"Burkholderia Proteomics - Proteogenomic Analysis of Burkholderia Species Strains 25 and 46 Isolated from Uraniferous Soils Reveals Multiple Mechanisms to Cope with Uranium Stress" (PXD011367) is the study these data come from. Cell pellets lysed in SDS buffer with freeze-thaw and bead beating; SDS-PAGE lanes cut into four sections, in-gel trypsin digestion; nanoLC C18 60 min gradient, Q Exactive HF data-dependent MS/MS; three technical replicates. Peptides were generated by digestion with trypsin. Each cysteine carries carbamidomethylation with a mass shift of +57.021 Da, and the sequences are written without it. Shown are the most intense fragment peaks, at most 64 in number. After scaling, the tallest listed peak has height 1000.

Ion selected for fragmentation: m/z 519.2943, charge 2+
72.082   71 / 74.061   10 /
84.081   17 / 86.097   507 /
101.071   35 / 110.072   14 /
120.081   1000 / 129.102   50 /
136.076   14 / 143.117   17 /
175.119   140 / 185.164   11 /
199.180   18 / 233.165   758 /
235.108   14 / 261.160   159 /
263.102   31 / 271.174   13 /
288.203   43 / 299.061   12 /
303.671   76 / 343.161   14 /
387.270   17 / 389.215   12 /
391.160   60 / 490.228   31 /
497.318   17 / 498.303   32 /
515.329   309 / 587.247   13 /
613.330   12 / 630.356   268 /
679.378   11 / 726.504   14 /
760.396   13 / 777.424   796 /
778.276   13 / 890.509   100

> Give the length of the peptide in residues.
Length: 8 residues.

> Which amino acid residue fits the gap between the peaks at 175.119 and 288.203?
Spacing 113.084 -> leucine or isoleucine (L/I), residue mass 113.084.

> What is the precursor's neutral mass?
Take the m/z, subtract 1.00728, multiply what remains by 2, and you get 1036.574 Da.

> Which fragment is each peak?
175.119 y1, 288.203 y2, 387.270 y3, 515.329 y4, 630.356 y5, 777.424 y6, 389.215 y6^2+, 890.509 y7, 261.160 b2, 271.174 y2-NH3, 497.318 y4-H2O, 498.303 y4-NH3, 613.330 y5-NH3, 760.396 y6-NH3, 233.165 a2, 235.108 internal FD-CO, 263.102 internal FD, 343.161 internal DQV, 391.160 internal FDQ, 490.228 internal FDQV, 72.082 V immonium, 86.097 L/I immonium, 101.071 Q immonium, 120.081 F immonium

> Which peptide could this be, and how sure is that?
FLFDQVIR, firm

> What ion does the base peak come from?
Peak at m/z 120.081, assigned F immonium: the immonium ion of phenylalanine.

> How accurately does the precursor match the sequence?
Error +3.4 ppm vs. calculated m/z 519.2926.

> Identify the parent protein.
ADP-L-glycero-D-manno-heptose-6-epimerase (rfaD, A0AA88Z3B3, Burkholderia cepacia), residues 144 to 151; the same sequence is also encoded elsewhere (other genes: 1).

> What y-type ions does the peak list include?
y1, y2, y3, y4, y5, y6 and y7.